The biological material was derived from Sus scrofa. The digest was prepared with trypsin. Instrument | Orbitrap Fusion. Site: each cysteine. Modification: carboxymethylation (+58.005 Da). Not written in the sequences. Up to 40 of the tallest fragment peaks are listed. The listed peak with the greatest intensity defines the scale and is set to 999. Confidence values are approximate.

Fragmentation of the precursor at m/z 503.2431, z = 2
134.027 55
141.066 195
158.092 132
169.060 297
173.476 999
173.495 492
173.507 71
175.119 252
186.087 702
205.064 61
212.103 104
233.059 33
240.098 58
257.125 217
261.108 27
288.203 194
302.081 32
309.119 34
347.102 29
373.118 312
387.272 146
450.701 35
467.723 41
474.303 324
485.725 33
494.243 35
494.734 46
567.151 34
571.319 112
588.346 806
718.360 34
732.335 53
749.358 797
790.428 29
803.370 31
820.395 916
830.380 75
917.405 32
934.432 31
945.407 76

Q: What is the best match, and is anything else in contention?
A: ANACNSVIR (prob. 99%)

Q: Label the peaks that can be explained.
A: 820.395 is y7; 588.346 is y5; 749.358 is y6; 186.087 is b2; 474.303 is y4; 169.060 is b2-17; 175.119 is y1; 257.125 is b3; 288.203 is y2; 387.272 is y3; 158.092 is a2; 571.319 is y5-17; 205.064 is int(AC-28); 240.098 is b3-17; 732.335 is y6-17; 494.734 is prec-17^2+; 467.723 is y8^2+; 233.059 is int(AC); 917.405 is y8-17; 934.432 is y8; 803.370 is y7-17; 347.102 is int(NAC)

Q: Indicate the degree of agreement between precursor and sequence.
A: Computed m/z 503.2427, giving +0.7 ppm error.

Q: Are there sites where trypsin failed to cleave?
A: Missed sites: 0.

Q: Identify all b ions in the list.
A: b2 and b3.

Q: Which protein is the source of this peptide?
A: Calcium-transporting ATPase (ATP2A1, A0A8D1AY45), residues 468 to 476; the same sequence is also encoded elsewhere (other genes: 4).